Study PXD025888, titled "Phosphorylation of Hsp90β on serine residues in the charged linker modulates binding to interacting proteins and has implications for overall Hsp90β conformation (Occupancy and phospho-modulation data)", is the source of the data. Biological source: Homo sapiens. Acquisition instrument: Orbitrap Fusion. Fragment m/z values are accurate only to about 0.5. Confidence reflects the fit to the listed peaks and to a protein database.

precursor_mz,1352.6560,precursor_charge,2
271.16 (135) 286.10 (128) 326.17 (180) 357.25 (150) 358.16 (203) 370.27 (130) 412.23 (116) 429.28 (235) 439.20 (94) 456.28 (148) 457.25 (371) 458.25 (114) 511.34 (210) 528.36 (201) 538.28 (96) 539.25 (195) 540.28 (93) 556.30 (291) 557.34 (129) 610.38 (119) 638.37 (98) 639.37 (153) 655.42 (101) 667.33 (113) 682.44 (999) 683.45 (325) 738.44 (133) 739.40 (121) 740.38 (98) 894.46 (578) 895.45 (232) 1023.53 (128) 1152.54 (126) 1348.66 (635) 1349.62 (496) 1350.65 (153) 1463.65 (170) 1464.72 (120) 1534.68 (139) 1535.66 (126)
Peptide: VWGNVVTVEWADPVEEPDPEVMAK(+8.01) (confidence 0.99)
Error: -0.3 ppm
Share of listed intensity explained: 81%
Source protein: Heterogeneous nuclear ribonucleoprotein R (HNRNPR, O43390)
Taxon: Homo sapiens
Ions assigned:
| m/z | ion |
|---|---|
| 682.44 | y6 |
| 1348.66 | y12 |
| 894.46 | y8 |
| 1349.62 | y12 13C |
| 457.25 | b4 |
| 683.45 | y6 13C |
| 556.30 | b5 |
| 429.28 | a4 |
| 895.45 | y8 13C |
| 528.36 | a5 |
| 539.25 | b5-NH3 |
| 326.17 | b3-NH3 |
| 1463.65 | y13 |
| 357.25 | y3 |
| 456.28 | y4 |
| 1534.68 | y14 |
| 738.44 | b7-H2O |
| 557.34 | b5 13C |
| 1023.53 | y9 |
| 286.10 | b2 |
| 1535.66 | y14 13C |
| 1152.54 | y10 |
| 1464.72 | y13 13C |
| 458.25 | b4 13C |
| 655.42 | b6 |
| 638.37 | b6-NH3 |
| 538.28 | b5-H2O |
| 439.20 | b4-H2O |
| 540.28 | b5-NH3 13C |